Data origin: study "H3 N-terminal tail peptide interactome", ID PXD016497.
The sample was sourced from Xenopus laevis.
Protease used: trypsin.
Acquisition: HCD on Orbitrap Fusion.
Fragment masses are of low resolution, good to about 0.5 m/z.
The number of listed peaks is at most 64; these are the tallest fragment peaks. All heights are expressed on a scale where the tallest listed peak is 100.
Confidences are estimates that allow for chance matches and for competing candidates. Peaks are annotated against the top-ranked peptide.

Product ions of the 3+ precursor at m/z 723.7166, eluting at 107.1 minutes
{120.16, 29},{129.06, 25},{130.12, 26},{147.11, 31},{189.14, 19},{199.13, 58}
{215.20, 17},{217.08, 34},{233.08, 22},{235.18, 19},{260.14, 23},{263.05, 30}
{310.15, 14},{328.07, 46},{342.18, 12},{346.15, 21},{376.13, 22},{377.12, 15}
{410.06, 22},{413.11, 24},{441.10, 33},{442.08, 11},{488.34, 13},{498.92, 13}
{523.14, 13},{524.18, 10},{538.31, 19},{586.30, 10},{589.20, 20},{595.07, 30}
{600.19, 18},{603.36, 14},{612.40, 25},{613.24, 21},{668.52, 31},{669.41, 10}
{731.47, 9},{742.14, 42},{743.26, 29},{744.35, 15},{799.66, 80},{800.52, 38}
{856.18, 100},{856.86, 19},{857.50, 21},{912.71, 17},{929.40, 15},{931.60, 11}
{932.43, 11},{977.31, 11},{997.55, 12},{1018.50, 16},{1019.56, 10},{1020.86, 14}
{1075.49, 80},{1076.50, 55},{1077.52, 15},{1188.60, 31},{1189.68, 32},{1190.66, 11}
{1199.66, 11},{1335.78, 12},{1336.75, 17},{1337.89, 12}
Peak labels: 120.16 -> imm. F | 129.06 -> y1-H2O | 147.11 -> y1 | 189.14 -> a2 | 217.08 -> b2 | 260.14 -> y2 | 328.07 -> b3-H2O | 342.18 -> y3-NH3 | 346.15 -> b3 | 441.10 -> b4-H2O | 442.08 -> b4-H2O isotope | 488.34 -> y4 | 538.31 -> y10 2+ | 595.07 -> y11 2+ | 603.36 -> y5 | 668.52 -> y12 2+ | 731.47 -> y6 | 742.14 -> y13 2+ | 799.66 -> y14 2+ | 856.18 -> y15 2+ | 912.71 -> y16 2+ | 931.60 -> y8 | 977.31 -> y17 2+ | 1018.50 -> y9 | 1019.56 -> y9 isotope | 1020.86 -> y18 2+ | 1075.49 -> y10 | 1076.50 -> y10 isotope | 1188.60 -> y11 | 1335.78 -> y12
Proposed sequence: ESEIIDFFLGSSLKDEVLK 99%
Modifications: none; Precursor mass error: +1.2 ppm; Bonds covered: 16 of 18; Precursor neutral mass: 2168.128 Da; Order taken from the database: S12-L13, E16-V17